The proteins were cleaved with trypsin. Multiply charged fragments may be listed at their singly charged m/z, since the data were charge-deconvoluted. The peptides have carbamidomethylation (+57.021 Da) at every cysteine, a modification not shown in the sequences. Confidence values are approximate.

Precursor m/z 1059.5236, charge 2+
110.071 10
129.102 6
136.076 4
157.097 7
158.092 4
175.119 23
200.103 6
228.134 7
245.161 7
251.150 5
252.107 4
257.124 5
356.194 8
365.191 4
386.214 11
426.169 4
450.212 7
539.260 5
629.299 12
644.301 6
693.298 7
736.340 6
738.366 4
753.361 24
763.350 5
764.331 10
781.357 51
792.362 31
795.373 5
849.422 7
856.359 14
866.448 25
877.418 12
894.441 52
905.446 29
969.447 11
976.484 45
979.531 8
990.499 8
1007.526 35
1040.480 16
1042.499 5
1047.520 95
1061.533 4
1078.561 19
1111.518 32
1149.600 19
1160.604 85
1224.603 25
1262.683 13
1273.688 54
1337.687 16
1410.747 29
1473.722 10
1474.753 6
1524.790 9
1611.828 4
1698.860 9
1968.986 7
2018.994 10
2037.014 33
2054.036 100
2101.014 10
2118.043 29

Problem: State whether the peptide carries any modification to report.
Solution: Yep: oxidation on M18.

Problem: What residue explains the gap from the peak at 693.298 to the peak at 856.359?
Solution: The difference is 163.061, which corresponds to tyrosine (Y), residue mass 163.063.

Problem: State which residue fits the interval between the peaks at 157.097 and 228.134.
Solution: The distance between the peaks is 71.037, which fits the residue mass of alanine (A), 71.037.

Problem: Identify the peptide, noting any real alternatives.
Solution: VGAQSSNHLIAAIYNEQM[+15.9949]R - 99%

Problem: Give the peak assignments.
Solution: 110.071 [imm. H], 129.102 [a(2)], 136.076 [imm. Y], 157.097 [b(2)], 158.092 [y(1)-NH3], 175.119 [y(1)], 228.134 [b(3)], 257.124 [internal GAQ], 356.194 [b(4)], 365.191 [internal NHL], 386.214 [y(3)-CH4SO], 426.169 [internal SSNH], 450.212 [y(3)], 629.299 [y(5)-CH4SO], 644.301 [b(7)], 693.298 [y(5)], 753.361 [a(8)], 763.350 [b(8)-H2O], 764.331 [b(8)-NH3], 781.357 [b(8)], 792.362 [y(6)-CH4SO], 856.359 [y(6)], 866.448 [a(9)], 877.418 [b(9)-NH3], 894.441 [b(9)], 905.446 [y(7)-CH4SO], 969.447 [y(7)], 976.484 [y(8)-CH4SO], 979.531 [a(10)], 990.499 [b(10)-NH3], 1007.526 [b(10)], 1040.480 [y(8)], 1047.520 [y(9)-CH4SO], 1061.533 [b(11)-NH3], 1078.561 [b(11)], 1111.518 [y(9)], 1149.600 [b(12)], 1160.604 [y(10)-CH4SO], 1224.603 [y(10)], 1262.683 [b(13)], 1273.688 [y(11)-CH4SO], 1337.687 [y(11)], 1410.747 [y(12)-CH4SO], 1474.753 [y(12)], 1524.790 [y(13)-CH4SO], 1611.828 [y(14)-CH4SO], 1698.860 [y(15)-CH4SO], 2118.043 [prec]

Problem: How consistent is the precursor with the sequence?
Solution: The deviation from the calculated m/z of 1059.5235 is +0.1 ppm.

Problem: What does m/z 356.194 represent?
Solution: The peak at m/z 356.194 comes from b(4), that is, the first 4 residues (VGAQ), charge 1+.

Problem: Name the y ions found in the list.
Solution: y1, y3, y5, y6, y7, y8, y9, y10, y11 and y12.

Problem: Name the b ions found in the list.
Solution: b2, b3, b4, b7, b8, b9, b10, b11, b12 and b13.